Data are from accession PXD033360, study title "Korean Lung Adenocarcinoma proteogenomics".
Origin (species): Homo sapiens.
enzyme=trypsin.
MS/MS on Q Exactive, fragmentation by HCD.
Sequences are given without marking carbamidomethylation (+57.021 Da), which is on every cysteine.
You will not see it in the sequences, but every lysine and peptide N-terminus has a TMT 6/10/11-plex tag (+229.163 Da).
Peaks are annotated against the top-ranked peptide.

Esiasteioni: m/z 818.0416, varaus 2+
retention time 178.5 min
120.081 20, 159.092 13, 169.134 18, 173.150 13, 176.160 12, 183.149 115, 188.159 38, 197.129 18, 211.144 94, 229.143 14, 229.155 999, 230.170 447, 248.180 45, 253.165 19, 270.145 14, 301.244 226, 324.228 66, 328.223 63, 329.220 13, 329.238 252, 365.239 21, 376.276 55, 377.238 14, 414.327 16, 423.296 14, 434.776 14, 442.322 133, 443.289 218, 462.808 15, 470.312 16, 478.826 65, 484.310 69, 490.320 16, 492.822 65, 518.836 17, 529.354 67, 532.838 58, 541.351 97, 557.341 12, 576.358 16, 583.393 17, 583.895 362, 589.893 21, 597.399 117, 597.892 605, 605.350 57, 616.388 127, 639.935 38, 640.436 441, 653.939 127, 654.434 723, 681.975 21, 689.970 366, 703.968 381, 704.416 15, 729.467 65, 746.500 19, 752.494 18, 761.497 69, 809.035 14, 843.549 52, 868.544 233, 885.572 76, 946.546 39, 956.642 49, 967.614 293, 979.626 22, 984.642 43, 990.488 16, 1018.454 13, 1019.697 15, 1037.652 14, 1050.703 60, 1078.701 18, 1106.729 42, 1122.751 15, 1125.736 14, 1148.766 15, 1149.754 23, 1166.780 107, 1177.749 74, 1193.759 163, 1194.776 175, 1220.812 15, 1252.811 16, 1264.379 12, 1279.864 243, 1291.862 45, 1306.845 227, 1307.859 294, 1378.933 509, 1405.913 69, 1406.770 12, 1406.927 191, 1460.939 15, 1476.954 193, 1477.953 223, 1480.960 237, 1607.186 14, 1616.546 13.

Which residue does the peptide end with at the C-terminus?
Leucine or isoleucine [L/I].

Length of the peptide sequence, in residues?
Number of residues: 13.

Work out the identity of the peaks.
{"y2": 229.155, "y3": 328.223, "y9": 1019.697, "y10": 1106.729, "y11": 1193.759, "y12": 1306.845, "b1": 329.238, "b2": 442.322, "b3": 529.354, "b4": 616.388, "b5": 729.467, "b6": 885.572, "b6(2+)": 443.289, "b7": 984.642, "b7(2+)": 492.822, "b8(2+)": 541.351, "b9": 1194.776, "b9(2+)": 597.892, "b10": 1307.859, "b10(2+)": 654.434, "b11": 1406.927, "b11(2+)": 703.968, "b12(2+)": 752.494, "y2-H2O": 211.144, "y4-H2O": 423.296, "b6-NH3": 868.544, "b6-NH3(2+)": 434.776, "b7-NH3": 967.614, "b7-NH3(2+)": 484.310, "b8-NH3(2+)": 532.838, "b9-NH3": 1177.749, "a1": 301.244, "a2": 414.327, "a7": 956.642, "a9": 1166.780, "a10": 1279.864, "a11": 1378.933, "precursor-H2O(2+)": 809.035, "internal VP-CO": 169.134, "internal VP": 197.129, "internal PII": 324.228, "whole tag": 230.170}

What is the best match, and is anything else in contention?
VLSSIRVPIIVPI [confident, 99%]

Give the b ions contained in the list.
b1, b2, b3, b4, b5, b6, b7, b8, b9, b10, b11 and b12.